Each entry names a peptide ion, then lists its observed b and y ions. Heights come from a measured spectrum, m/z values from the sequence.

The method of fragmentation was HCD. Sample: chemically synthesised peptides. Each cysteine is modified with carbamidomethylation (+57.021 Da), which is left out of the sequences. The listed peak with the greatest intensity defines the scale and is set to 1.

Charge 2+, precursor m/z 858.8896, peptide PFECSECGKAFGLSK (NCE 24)
productMz 736.829, height 1.000, ann y13^2
productMz 810.363, height 0.800, ann y14^2
productMz 234.145, height 0.620, ann y2
productMz 404.250, height 0.610, ann y4
productMz 374.171, height 0.550, ann b3
productMz 245.128, height 0.510, ann b2
productMz 1343.608, height 0.510, ann y12
productMz 622.356, height 0.460, ann y6
productMz 967.503, height 0.450, ann y9
productMz 1183.578, height 0.370, ann y11
productMz 807.472, height 0.360, ann y8
productMz 1166.460, height 0.350, ann b10
productMz 551.319, height 0.330, ann y5
productMz 672.308, height 0.310, ann y12^2
productMz 750.276, height 0.310, ann b6
productMz 534.202, height 0.300, ann b4
productMz 1313.529, height 0.280, ann b11
productMz 1472.651, height 0.280, ann y13
productMz 1483.634, height 0.270, ann b13
productMz 147.113, height 0.260, ann y1
productMz 621.234, height 0.220, ann b5
productMz 1095.423, height 0.220, ann b9
productMz 785.837, height 0.210, ann b14^2
productMz 910.307, height 0.150, ann b7
productMz 742.321, height 0.120, ann b13^2

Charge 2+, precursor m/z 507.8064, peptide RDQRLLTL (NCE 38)
productMz 272.135, height 1.000, ann b2
productMz 743.477, height 0.760, ann y6
productMz 278.651, height 0.630, ann b4^2
productMz 233.150, height 0.530, ann y2
productMz 391.735, height 0.340, ann b6^2
productMz 132.102, height 0.260, ann y1
productMz 858.504, height 0.230, ann y7
productMz 335.193, height 0.190, ann b5^2
productMz 442.259, height 0.160, ann b7^2
productMz 400.194, height 0.150, ann b3
productMz 615.419, height 0.050, ann y5
productMz 429.756, height 0.040, ann y7^2
productMz 346.234, height 0.020, ann y3
productMz 556.295, height 0.020, ann b4

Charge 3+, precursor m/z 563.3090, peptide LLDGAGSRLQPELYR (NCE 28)
productMz 731.376, height 1.000, ann y13^2
productMz 673.862, height 0.310, ann y12^2
productMz 787.918, height 0.160, ann y14^2
productMz 609.833, height 0.100, ann y10^2
productMz 227.175, height 0.080, ann b2
productMz 645.352, height 0.040, ann y11^2
productMz 677.362, height 0.040, ann y5
productMz 342.202, height 0.020, ann b3
productMz 175.119, height 0.010, ann y1
productMz 451.266, height 0.010, ann y3

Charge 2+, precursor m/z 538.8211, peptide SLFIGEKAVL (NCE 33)
productMz 616.366, height 1.000, ann y6
productMz 201.123, height 0.890, ann b2
productMz 348.192, height 0.610, ann b3
productMz 729.451, height 0.430, ann y7
productMz 846.472, height 0.430, ann b8
productMz 876.519, height 0.370, ann y8
productMz 132.102, height 0.340, ann y1
productMz 430.302, height 0.170, ann y4
productMz 945.540, height 0.140, ann b9
productMz 559.345, height 0.100, ann y5
productMz 647.340, height 0.100, ann b6
productMz 231.170, height 0.060, ann y2
productMz 775.435, height 0.050, ann b7
productMz 461.276, height 0.030, ann b4

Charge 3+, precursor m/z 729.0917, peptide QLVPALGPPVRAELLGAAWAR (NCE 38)
productMz 923.028, height 1.000, ann y18^2
productMz 782.441, height 0.250, ann y15^2
productMz 242.150, height 0.230, ann b2
productMz 341.218, height 0.160, ann b3
productMz 838.983, height 0.160, ann y16^2
productMz 972.562, height 0.160, ann y19^2
productMz 175.119, height 0.140, ann y1
productMz 753.931, height 0.140, ann y14^2
productMz 874.502, height 0.140, ann y17^2
productMz 631.331, height 0.060, ann y6
productMz 857.499, height 0.060, ann y8
productMz 1057.579, height 0.050, ann y10
productMz 705.404, height 0.030, ann y13^2
productMz 744.415, height 0.030, ann y7
productMz 246.156, height 0.020, ann y2
productMz 432.235, height 0.020, ann y3
productMz 503.272, height 0.020, ann y4
productMz 986.542, height 0.020, ann y9
productMz 1029.105, height 0.020, ann y20^2
productMz 574.310, height 0.010, ann y5
productMz 607.344, height 0.010, ann y11^2

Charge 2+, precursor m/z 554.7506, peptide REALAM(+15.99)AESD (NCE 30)
productMz 221.077, height 1.000, ann y2
productMz 888.424, height 0.820, ann b8
productMz 688.345, height 0.730, ann b6
productMz 344.676, height 0.680, ann b6^2
productMz 759.382, height 0.560, ann b7
productMz 541.309, height 0.490, ann b5
productMz 380.195, height 0.290, ann b7^2
productMz 134.045, height 0.220, ann y1
productMz 470.272, height 0.210, ann b4
productMz 488.232, height 0.110, ann b9^2
productMz 444.716, height 0.060, ann b8^2
productMz 357.188, height 0.050, ann b3
productMz 421.157, height 0.050, ann y4
productMz 975.456, height 0.040, ann b9
productMz 271.158, height 0.030, ann b5^2
productMz 350.119, height 0.030, ann y3
productMz 568.192, height 0.030, ann y5

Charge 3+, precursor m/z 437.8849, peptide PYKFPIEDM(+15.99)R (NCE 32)
productMz 566.224, height 1.000, ann y4
productMz 322.154, height 0.900, ann y2
productMz 317.173, height 0.617, ann b5^2
productMz 536.287, height 0.583, ann b4
productMz 776.361, height 0.550, ann y6
productMz 437.181, height 0.300, ann y3
productMz 175.119, height 0.267, ann y1
productMz 261.123, height 0.267, ann b2
productMz 388.684, height 0.217, ann y6^2
productMz 679.308, height 0.217, ann y5
productMz 923.429, height 0.200, ann y7
productMz 633.340, height 0.117, ann b5
productMz 462.218, height 0.100, ann y7^2
productMz 268.647, height 0.083, ann b4^2
productMz 373.715, height 0.067, ann b6^2
productMz 495.750, height 0.050, ann b8^2
productMz 526.266, height 0.050, ann y8^2
productMz 607.797, height 0.050, ann y9^2
productMz 195.113, height 0.033, ann b3^2

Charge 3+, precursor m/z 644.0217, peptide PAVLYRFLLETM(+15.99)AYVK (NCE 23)
productMz 881.484, height 1.000, ann y14^2
productMz 831.950, height 0.714, ann y13^2
productMz 169.097, height 0.571, ann b2
productMz 917.003, height 0.571, ann y15^2
productMz 775.408, height 0.428, ann y12^2
productMz 268.166, height 0.286, ann b3
productMz 480.787, height 0.143, ann b8^2
productMz 857.407, height 0.143, ann y7

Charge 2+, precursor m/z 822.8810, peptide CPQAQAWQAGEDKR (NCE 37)
productMz 303.214, height 1.000, ann y2
productMz 386.149, height 0.540, ann b3
productMz 1060.517, height 0.540, ann y9
productMz 989.480, height 0.490, ann y8
productMz 1188.576, height 0.350, ann y10
productMz 1259.613, height 0.340, ann y11
productMz 175.119, height 0.320, ann y1
productMz 675.342, height 0.310, ann y6
productMz 803.401, height 0.270, ann y7
productMz 457.186, height 0.230, ann b4
productMz 604.305, height 0.160, ann y5
productMz 258.091, height 0.150, ann b2
productMz 1387.671, height 0.100, ann y12
productMz 656.282, height 0.070, ann b6
productMz 418.241, height 0.060, ann y3
productMz 585.245, height 0.060, ann b5
productMz 742.866, height 0.060, ann y13^2
productMz 842.361, height 0.020, ann b7

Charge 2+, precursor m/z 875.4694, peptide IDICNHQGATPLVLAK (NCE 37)
productMz 218.150, height 1.000, ann y2
productMz 147.113, height 0.820, ann y1
productMz 331.234, height 0.680, ann y3
productMz 1110.500, height 0.380, ann b10
productMz 640.439, height 0.360, ann y6
productMz 753.335, height 0.350, ann b6
productMz 229.118, height 0.320, ann b2
productMz 881.393, height 0.320, ann b7
productMz 1009.452, height 0.310, ann b9
productMz 430.302, height 0.250, ann y4
productMz 1320.636, height 0.230, ann b12
productMz 604.280, height 0.190, ann b11^2
productMz 869.545, height 0.190, ann y9
productMz 938.415, height 0.170, ann b8
productMz 342.202, height 0.120, ann b3
productMz 555.753, height 0.100, ann b10^2
productMz 1419.705, height 0.090, ann b13
productMz 1134.663, height 0.080, ann y11
productMz 1207.552, height 0.070, ann b11
productMz 660.822, height 0.060, ann b12^2
productMz 741.487, height 0.060, ann y7
productMz 997.604, height 0.060, ann y10
productMz 616.276, height 0.050, ann b5
productMz 469.711, height 0.040, ann b8^2
productMz 502.233, height 0.040, ann b4
productMz 505.230, height 0.030, ann b9^2
productMz 567.835, height 0.030, ann y11^2
productMz 761.414, height 0.030, ann y14^2

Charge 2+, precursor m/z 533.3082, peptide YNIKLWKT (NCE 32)
productMz 278.114, height 1.000, ann b2
productMz 675.419, height 0.330, ann y5
productMz 788.503, height 0.300, ann y6
productMz 248.160, height 0.290, ann y2
productMz 632.377, height 0.250, ann b5
productMz 818.456, height 0.220, ann b6
productMz 120.066, height 0.180, ann y1
productMz 434.240, height 0.160, ann y3
productMz 902.546, height 0.160, ann y7
productMz 391.198, height 0.140, ann b3
productMz 451.777, height 0.140, ann y7^2
productMz 547.324, height 0.140, ann y4
productMz 473.779, height 0.090, ann b7^2
productMz 519.293, height 0.050, ann b4
productMz 394.755, height 0.030, ann y6^2
productMz 338.213, height 0.020, ann y5^2
productMz 946.551, height 0.020, ann b7

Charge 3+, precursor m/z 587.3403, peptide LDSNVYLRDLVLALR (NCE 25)
productMz 766.451, height 1.000, ann y13^2
productMz 616.380, height 0.575, ann y10^2
productMz 823.965, height 0.489, ann y14^2
productMz 229.118, height 0.362, ann b2
productMz 472.324, height 0.255, ann y4
productMz 665.914, height 0.192, ann y11^2
productMz 571.393, height 0.170, ann y5
productMz 722.935, height 0.149, ann y12^2
productMz 595.314, height 0.128, ann b10^2
productMz 534.848, height 0.106, ann y9^2
productMz 359.240, height 0.085, ann y3
productMz 478.306, height 0.085, ann y8^2
productMz 529.262, height 0.064, ann b5
productMz 538.772, height 0.064, ann b9^2
productMz 644.848, height 0.064, ann b11^2
productMz 316.150, height 0.043, ann b3
productMz 175.119, height 0.021, ann y1
productMz 286.200, height 0.021, ann y5^2
productMz 430.193, height 0.021, ann b4